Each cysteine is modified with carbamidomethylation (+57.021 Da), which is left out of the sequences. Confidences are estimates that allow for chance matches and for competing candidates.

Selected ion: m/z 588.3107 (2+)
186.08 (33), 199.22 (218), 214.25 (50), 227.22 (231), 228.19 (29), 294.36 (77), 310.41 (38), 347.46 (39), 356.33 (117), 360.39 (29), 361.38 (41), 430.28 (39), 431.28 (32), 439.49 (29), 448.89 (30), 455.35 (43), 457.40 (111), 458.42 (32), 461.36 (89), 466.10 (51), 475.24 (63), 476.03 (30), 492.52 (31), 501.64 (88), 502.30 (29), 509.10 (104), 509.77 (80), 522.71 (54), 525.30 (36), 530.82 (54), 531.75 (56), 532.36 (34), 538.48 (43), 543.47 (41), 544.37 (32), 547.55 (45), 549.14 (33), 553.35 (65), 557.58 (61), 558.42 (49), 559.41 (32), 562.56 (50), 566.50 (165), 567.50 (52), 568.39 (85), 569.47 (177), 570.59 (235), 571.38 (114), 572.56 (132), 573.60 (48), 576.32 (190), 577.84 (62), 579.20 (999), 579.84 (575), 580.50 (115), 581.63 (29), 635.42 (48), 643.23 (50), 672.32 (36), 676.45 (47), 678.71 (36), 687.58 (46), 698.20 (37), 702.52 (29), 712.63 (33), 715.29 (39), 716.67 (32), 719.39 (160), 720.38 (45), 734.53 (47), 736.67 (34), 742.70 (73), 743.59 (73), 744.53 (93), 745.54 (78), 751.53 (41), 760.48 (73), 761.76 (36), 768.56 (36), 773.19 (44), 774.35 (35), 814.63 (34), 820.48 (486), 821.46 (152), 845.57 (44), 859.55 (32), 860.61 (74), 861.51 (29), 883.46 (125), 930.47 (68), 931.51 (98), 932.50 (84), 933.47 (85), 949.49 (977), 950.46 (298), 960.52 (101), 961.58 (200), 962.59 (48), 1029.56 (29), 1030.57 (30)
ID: LLETEENSLK
Confidence: 0.99
Modified residues: none | Molecular formula: C50H86N12O20 | Share of listed intensity explained: 42% | Bond coverage: 5 of 9 | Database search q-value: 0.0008 | Observed mass: 1174.607 Da | Residues whose order the peaks leave open: N7-L9
Assigned peaks: 199.22 = a2, 227.22 = b2, 356.33 = b3, 457.40 = b4, 458.42 = b4 isotope, 461.36 = y4, 568.39 = b5-18, 579.20 = precursor-18(2+), 719.39 = y6, 720.38 = y6 isotope, 820.48 = y7, 821.46 = y7 isotope, 931.51 = y8-18, 949.49 = y8, 950.46 = y8 isotope, 1029.56 = b9

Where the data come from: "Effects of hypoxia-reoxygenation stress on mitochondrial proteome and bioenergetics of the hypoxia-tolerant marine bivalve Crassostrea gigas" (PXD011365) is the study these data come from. The biological source of the sample is Magallana gigas. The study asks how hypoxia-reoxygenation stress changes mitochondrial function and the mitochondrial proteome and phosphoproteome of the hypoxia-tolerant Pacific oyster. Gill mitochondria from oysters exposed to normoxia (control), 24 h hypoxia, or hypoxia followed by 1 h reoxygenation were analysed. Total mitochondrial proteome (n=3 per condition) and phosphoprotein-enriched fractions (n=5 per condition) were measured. The sample: material: gill mitochondria; extract: phosphoprotein-enriched mitochondrial proteins. Proteins were cut into peptides with trypsin. Fragment tolerance: 0.5 m/z.